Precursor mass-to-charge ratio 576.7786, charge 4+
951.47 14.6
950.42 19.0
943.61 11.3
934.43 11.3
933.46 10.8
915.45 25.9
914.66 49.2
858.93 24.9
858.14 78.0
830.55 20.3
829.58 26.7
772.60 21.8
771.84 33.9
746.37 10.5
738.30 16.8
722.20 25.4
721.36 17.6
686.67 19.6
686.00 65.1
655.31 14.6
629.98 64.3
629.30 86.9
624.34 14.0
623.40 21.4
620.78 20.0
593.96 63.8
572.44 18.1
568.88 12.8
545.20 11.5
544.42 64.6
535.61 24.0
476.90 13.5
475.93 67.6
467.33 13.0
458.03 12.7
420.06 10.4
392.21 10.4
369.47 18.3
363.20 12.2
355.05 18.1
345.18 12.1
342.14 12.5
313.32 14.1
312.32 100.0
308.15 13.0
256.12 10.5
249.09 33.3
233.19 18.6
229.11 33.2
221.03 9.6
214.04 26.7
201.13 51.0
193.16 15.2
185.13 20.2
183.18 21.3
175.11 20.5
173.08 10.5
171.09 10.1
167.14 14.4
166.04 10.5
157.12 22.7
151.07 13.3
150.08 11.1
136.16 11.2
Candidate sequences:
- VETM(+15.99)LGDTAIAVHPDDERYR, probability 0.99
Intensity explained: 54%
Cleavages seen: 13 of 19
Source protein: Valine--tRNA ligase (valS, I7G5N8)
Position in protein: 229-248
Protein's organism: Mycolicibacterium smegmatis
Residues the ladder does not order: V1-E2, T3-M4, T8-A9, P14-D15, E17-Y19
Peak assignments:
175.11 → y1
623.40 → y4
312.32 → y4^2
738.30 → y5
950.42 → y7
475.93 → y7^2
544.42 → y8^2
593.96 → y9^2
629.30 → y10^2
686.00 → y11^2
771.84 → y13^2
829.58 → y14^2
858.14 → y15^2
914.66 → y16^2
229.11 → b2
934.43 → b9
157.12 → y1-H2O
201.13 → a2
721.36 → y12^2 or y5-NH3
136.16 → Imm-Y
951.47 → y7+i

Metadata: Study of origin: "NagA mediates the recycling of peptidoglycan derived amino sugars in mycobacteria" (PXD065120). The sample under study is from Mycolicibacterium smegmatis. The sample: material: whole cells; medium: Middlebrook 7H9; time: mid-exponential phase (OD600 0.8); genotype: nagA deletion mutant. Cleavage enzyme: trypsin. These spectra were measured on Orbitrap Fusion. Fragments were measured at unit resolution, so match them within 0.5 m/z.